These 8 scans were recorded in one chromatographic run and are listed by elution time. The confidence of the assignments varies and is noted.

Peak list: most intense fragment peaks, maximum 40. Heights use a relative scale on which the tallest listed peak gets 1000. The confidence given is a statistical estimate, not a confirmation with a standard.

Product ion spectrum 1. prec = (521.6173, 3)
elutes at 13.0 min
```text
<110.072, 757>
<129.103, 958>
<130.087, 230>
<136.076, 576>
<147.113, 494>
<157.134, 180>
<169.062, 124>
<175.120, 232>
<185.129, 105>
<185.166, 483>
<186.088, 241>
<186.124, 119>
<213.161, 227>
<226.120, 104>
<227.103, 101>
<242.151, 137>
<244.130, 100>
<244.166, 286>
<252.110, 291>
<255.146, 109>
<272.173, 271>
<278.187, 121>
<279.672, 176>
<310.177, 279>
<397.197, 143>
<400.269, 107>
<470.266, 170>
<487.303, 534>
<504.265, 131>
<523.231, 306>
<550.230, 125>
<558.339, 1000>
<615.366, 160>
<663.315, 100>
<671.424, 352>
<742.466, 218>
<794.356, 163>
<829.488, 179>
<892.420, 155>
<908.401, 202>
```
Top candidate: [Carbamidomethyl]-YNKDGSVAIASKPR, probability 40%; or YNK[Carbamidomethyl]DGSVAIASKPR, probability 30%
Same sequence; the site is what is uncertain.
Fragment assignments under the best match:
Y immonium: 136.08
y1: 175.12
int GSV-H2O: 226.12
int GSV: 244.13
y2-NH3: 255.15
y2: 272.17
y5++: 279.67
y3: 400.27
y4: 487.30
y5: 558.34
y6: 671.42
y7: 742.47
b8: 892.42

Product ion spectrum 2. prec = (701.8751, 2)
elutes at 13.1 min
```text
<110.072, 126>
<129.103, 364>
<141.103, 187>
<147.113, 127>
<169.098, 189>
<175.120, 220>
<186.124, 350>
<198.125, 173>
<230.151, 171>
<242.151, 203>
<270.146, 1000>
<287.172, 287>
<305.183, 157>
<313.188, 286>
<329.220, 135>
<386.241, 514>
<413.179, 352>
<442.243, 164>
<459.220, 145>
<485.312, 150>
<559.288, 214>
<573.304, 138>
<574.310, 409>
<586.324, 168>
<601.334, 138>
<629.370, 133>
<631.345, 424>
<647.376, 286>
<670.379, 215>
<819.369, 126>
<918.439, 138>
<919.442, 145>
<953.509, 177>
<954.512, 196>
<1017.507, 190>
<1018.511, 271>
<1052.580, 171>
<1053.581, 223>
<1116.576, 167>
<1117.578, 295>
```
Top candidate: TK[Carbamidomethyl]VVVTM[Oxidation]EHSAK, probability 65%; or [Carbamidomethyl]-TKVVVTM[Oxidation]EHSAK, probability 10%
Same sequence; the site is what is uncertain.
Fragment assignments under the best match:
H immonium: 110.07
y1-H2O: 129.10
y1: 147.11
b2-NH3: 270.15
b2: 287.17
y3: 305.18
b3: 386.24
y4: 442.24
b4: 485.31
y7: 819.37
y8: 918.44
y8 13C: 919.44
y9-CH4SO: 953.51
y9-CH4SO 13C: 954.51
y9: 1017.51
y10-CH4SO: 1052.58
y10-CH4SO 13C: 1053.58
y10: 1116.58

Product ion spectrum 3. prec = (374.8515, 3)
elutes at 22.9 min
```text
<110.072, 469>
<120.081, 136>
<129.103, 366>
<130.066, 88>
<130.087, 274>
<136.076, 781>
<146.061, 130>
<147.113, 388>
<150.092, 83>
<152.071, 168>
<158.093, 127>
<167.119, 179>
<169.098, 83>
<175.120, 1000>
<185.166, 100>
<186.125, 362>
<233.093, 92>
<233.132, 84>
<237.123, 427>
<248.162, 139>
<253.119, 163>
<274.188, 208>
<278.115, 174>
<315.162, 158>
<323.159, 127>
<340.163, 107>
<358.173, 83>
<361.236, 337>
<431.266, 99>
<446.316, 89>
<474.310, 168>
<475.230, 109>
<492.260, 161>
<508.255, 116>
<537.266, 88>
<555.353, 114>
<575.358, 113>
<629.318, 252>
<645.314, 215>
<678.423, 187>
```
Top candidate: no peptide assigned

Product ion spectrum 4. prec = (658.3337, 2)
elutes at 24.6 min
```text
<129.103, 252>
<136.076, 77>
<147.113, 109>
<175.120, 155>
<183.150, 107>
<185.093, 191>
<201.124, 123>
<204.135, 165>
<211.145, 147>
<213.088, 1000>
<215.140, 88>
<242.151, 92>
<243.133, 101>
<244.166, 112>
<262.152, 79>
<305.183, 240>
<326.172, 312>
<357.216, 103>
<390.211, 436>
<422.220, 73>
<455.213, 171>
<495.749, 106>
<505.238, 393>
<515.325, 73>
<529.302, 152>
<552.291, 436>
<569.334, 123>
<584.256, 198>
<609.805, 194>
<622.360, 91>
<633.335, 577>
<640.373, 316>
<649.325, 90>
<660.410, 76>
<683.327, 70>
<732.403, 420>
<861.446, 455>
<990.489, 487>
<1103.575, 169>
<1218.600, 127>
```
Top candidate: PDIEEVKDQSR, probability 99%
PTMs: none
Molecular formula: C54H90N16O22
Backbone bonds with an ion: 10 of 10
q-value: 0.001
Protein's organism: Homo sapiens
Termini: one end was not made by the enzyme
Stretches of unproven order: none
Fragment assignments:
y1: 175.12
a2: 185.09
b2: 213.09
y2: 262.15
b3: 326.17
int EVK: 357.22
y3: 390.21
y7-H2O++: 422.22
b4: 455.21
y8++: 495.75
y4: 505.24
y9++: 552.29
b5: 584.26
y10++: 609.81
y5: 633.34
parent-H2O++: 649.33
b6: 683.33
y6: 732.40
y7: 861.45
y8: 990.49
y9: 1103.58
y10: 1218.60

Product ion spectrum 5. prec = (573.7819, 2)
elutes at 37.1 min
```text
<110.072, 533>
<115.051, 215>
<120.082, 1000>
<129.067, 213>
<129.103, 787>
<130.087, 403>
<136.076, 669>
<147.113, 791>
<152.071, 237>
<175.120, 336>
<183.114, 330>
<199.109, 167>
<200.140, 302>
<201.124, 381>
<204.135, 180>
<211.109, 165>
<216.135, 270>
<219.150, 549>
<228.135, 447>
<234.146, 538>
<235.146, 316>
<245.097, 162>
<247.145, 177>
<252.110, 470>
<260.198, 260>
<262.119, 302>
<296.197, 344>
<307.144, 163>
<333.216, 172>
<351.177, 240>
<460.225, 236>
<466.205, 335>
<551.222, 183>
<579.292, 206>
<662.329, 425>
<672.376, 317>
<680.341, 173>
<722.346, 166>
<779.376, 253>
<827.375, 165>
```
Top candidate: no peptide assigned

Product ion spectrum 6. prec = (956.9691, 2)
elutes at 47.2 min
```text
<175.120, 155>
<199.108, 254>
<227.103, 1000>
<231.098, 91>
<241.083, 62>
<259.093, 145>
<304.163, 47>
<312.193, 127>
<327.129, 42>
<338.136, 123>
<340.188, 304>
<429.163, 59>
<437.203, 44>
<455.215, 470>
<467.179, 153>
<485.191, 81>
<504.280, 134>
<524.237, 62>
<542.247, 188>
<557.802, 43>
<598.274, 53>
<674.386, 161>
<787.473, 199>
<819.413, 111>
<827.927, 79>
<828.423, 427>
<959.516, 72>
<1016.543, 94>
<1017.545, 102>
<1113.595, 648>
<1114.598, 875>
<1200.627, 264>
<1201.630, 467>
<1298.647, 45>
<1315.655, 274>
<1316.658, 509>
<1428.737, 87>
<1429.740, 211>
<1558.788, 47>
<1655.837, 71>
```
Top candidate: EEPEIDSPGGDIGLSLQ[Deamidated]R, probability 99%
PTMs: deamidation on Q17
Molecular formula: C80H129N21O33
Backbone bonds with an ion: 12 of 17
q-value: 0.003
Protein's organism: Homo sapiens
Stretches of unproven order: P3-E4, G10-D11, G13-L14, S15-L16
Fragment assignments:
y1: 175.12
a2: 231.10
b2-H2O: 241.08
b2: 259.09
y2: 304.16
int PGGD: 327.13
b3-H2O: 338.14
int PEI: 340.19
int PEID: 455.22
b4-H2O: 467.18
b4: 485.19
y4: 504.28
int PEIDS: 542.25
b5: 598.27
y6: 674.39
y7: 787.47
y16-NH3++: 819.41
y16++: 827.93
y9: 959.52
y10: 1016.54
y10 13C: 1017.55
y11: 1113.60
y11 13C: 1114.60
y12: 1200.63
y13: 1315.66
y14: 1428.74

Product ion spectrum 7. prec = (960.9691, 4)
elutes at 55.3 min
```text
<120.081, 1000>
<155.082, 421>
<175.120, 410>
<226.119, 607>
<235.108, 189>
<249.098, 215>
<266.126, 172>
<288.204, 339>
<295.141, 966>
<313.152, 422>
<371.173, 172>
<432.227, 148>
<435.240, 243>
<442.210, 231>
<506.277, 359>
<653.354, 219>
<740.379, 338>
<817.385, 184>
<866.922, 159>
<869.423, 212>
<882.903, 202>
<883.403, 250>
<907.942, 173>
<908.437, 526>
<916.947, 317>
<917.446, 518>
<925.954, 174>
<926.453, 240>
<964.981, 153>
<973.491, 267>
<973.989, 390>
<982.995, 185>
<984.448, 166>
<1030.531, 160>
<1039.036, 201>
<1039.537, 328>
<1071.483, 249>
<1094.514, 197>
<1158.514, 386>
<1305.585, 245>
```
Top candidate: QHEADADLINAGK[Carbamidomethyl]ETVTILPGASFFSSDESFAM[Oxidation]IR, probability 20%; or QHE[Carbamidomethyl]ADADLINAGKETVTILPGASFFSSDESFAM[Oxidation]IR, probability 5%; or QHEADADLINAGKE[Carbamidomethyl]TVTILPGASFFSSDESFAM[Oxidation]IR, probability 5%
Same sequence; the site is what is uncertain.
Fragment assignments under the best match:
F immonium: 120.08
int PG: 155.08
y1: 175.12
int PGA: 226.12
int SF: 235.11
b2-NH3: 249.10
b2: 266.13
y2: 288.20
int PGAS: 313.15
y3: 435.24
y4: 506.28
y6: 740.38
b15-NH3++: 817.39
b16-NH3++: 866.92
y7: 869.42
y16++: 882.90
y16++ 13C: 883.40
b17-H2O++: 916.95
b17-NH3++: 917.45
b17++: 925.95
b17++ 13C: 926.45
b18-H2O++: 973.49
b18-NH3++: 973.99
y8: 984.45
b19-NH3++: 1030.53
b19++: 1039.04
b19++ 13C: 1039.54
y9: 1071.48
y10-CH4SO: 1094.51
y10: 1158.51
y11: 1305.59

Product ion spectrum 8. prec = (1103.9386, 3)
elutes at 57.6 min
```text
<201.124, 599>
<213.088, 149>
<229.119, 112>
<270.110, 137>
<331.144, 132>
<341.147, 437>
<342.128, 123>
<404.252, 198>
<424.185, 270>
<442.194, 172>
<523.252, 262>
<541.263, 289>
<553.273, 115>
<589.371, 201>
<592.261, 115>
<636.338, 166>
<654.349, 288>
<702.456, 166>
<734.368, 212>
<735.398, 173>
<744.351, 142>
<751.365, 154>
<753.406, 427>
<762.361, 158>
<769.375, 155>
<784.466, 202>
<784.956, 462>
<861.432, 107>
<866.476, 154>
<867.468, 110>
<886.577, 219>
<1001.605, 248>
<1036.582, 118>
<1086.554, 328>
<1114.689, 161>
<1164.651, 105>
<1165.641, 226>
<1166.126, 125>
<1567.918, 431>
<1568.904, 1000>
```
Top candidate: DIPDGATVLVGGFGLC[Carbamidomethyl]GIPENLIDALLK[Carbamidomethyl]TGVK, probability 40%
Fragment assignments:
a2: 201.12
b2: 229.12
int PDG: 270.11
int GLC[Carbamidomethyl]: 331.14
int PEN: 341.15
y4: 404.25
int PDGAT: 442.19
int PDGATV: 541.26
y5: 589.37
y6: 702.46
b8-H2O: 751.37
b8: 769.38
y14++: 784.47
y8: 886.58
y9: 1001.61
y10: 1114.69
y14: 1567.92

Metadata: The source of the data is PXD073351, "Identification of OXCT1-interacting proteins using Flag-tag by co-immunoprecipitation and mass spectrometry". In terms of species, the sample is from Homo sapiens. The study asks how the ketone body enzyme OXCT1, which enters the nucleus after glucose deprivation, acts in liver cancer cells and affects immunotherapy response. Flag-tagged OXCT1 or empty vector was expressed in Huh7 cells with or without glucose deprivation, and interacting proteins were identified by Flag immunoprecipitation and mass spectrometry. Recorded for this sample: strain: Huh7; material: cells; extract: Flag immunoprecipitate, in-gel trypsin digest. The enzyme used for digestion was trypsin. Fragmentation: HCD; instrument: Q Exactive HF-X.